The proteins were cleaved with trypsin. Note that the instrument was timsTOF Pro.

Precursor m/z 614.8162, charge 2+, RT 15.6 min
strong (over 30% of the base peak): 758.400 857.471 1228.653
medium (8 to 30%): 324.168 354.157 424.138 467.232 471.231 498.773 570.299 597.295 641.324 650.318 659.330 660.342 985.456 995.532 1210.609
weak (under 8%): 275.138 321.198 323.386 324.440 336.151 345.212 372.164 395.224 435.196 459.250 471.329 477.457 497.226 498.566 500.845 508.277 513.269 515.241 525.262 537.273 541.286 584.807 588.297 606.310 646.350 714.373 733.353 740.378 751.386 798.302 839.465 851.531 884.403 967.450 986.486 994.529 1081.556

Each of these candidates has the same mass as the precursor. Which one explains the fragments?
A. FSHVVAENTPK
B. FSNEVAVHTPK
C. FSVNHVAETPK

Result: A, FSHVVAENTPK.

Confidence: 99%
Fragment assignments: y3 at 345.212, b3-H2O at 354.157, b3 at 372.164, y4 at 459.250, b4 at 471.231, y10^2+ at 541.286, b5 at 570.299, y5 at 588.297, precursor-NH3^2+ at 606.310, y6-H2O at 641.324, y6 at 659.330, y7-H2O at 740.378, y7 at 758.400, y8-H2O at 839.465, y8 at 857.471, b8 at 884.403, b9-H2O at 967.450, b9 at 985.456, y9 at 994.529, y10 at 1081.556